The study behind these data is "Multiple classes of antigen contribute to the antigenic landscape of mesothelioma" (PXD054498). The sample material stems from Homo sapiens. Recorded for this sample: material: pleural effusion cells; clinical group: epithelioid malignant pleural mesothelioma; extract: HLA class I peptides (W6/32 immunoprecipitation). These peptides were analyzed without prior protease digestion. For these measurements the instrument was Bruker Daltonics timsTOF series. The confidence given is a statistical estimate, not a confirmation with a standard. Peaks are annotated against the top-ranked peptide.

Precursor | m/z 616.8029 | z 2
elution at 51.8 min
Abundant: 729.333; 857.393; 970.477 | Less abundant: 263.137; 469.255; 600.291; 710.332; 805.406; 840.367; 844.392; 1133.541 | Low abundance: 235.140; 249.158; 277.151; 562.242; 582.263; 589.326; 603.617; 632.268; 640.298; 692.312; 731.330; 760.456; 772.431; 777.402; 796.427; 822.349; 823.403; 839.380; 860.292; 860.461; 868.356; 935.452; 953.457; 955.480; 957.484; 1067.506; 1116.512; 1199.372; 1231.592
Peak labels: 970.477 = y7, 857.393 = y6, 729.333 = y5, 840.367 = y6-17, 600.291 = y4, 1133.541 = y8, 469.255 = y3, 263.137 = b2, 839.380 = y6-18, 953.457 = y7-17, 249.158 = int. YI-28, 235.140 = a2, 277.151 = int. YI, 1116.512 = y8-17
Likeliest peptide: VYIQEMFRF, probability 0.99
Modified residues: none
Monoisotopic mass: 1231.6060 Da
Precursor error: -11.9 ppm
Protein: Gamma-secretase subunit APH-1B (APH1B, Q8WW43)
Protein positions: 80-88